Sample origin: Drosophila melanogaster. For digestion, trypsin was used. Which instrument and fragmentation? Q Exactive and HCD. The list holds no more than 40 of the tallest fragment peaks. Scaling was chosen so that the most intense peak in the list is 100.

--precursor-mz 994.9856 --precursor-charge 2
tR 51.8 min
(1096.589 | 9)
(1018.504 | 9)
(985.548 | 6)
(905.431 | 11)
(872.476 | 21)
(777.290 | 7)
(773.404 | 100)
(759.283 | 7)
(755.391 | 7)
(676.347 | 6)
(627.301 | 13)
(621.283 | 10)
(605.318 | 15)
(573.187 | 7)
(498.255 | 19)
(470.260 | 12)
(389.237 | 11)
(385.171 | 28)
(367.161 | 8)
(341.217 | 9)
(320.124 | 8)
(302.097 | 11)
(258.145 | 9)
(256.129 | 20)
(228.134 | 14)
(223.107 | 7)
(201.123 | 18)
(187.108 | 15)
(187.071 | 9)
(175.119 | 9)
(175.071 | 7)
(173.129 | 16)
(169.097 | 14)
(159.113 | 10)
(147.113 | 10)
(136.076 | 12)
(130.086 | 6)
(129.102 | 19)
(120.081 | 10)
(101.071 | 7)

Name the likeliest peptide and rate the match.
VSSSDDGEVQIVPASELEK, secure, 99%

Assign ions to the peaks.
- 101.071: Q immonium
- 129.102: y1-H2O
- 130.086: y1-NH3
- 147.113: y1
- 159.113: a2
- 169.097: b2-H2O
- 175.071: internal SS
- 187.071: internal GE
- 187.108: b2
- 228.134: internal VQ
- 256.129: b3-H2O
- 258.145: y2-H2O
- 302.097: internal DGE
- 341.217: internal VQI
- 385.171: internal PASE
- 389.237: y3
- 470.260: internal EVQI
- 498.255: internal PASEL
- 605.318: y5
- 627.301: internal PASELE
- 676.347: y6
- 755.391: y7-H2O
- 759.283: b8-H2O
- 773.404: y7
- 777.290: b8
- 872.476: y8
- 985.548: y9
- 1096.589: y10-NH3

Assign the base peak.
It is y7 at m/z 773.404: the last 7 residues (PASELEK), charge 1+.

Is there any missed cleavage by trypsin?
None present.

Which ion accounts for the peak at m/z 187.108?
m/z 187.108 is assigned as b2, that is, the first 2 residues (VS), charge 1+.

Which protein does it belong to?
LP08340p (A9UNH0), residues 508 to 526 (other genes whose proteins hold it: 2).